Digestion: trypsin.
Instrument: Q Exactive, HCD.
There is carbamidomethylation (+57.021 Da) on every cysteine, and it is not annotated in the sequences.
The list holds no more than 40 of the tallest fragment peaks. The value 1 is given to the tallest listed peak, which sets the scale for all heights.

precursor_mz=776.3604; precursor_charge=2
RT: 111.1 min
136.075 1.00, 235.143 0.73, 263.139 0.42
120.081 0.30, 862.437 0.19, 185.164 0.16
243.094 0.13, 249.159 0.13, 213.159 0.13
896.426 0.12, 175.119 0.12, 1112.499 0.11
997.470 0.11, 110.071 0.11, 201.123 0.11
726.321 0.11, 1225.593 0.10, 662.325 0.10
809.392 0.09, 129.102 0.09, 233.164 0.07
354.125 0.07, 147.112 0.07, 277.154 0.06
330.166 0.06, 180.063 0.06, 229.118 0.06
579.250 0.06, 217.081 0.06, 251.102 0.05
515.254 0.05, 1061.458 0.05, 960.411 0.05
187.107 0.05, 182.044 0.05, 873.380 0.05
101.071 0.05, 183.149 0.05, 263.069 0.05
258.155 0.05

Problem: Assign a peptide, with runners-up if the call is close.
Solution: VYLDTSFFQEM(ox)R (0.99)

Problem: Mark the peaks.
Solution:
- 101.07: imm. Q
- 120.08: imm. F
- 136.08: imm. Y
- 175.12: y1
- 201.12: int LD-CO
- 217.08: int DT
- 229.12: int LD
- 235.14: a2
- 249.16: int YL-CO
- 258.16: y2-CH4SO
- 263.14: b2
- 277.15: int YL
- 330.17: int LDT
- 515.25: y4-CH4SO
- 579.25: y4
- 726.32: y5
- 809.39: y6-CH4SO
- 873.38: y6
- 960.41: y7
- 997.47: y8-CH4SO
- 1061.46: y8

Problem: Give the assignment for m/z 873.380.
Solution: It is y6 at m/z 873.380: the last 6 residues (FFQEMR), charge 1+.

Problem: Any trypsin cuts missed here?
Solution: No missed sites.

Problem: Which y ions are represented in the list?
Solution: y1, y4, y5, y6, y7 and y8.

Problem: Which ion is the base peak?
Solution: For m/z 136.075, the assignment is imm. Y: the immonium ion of tyrosine.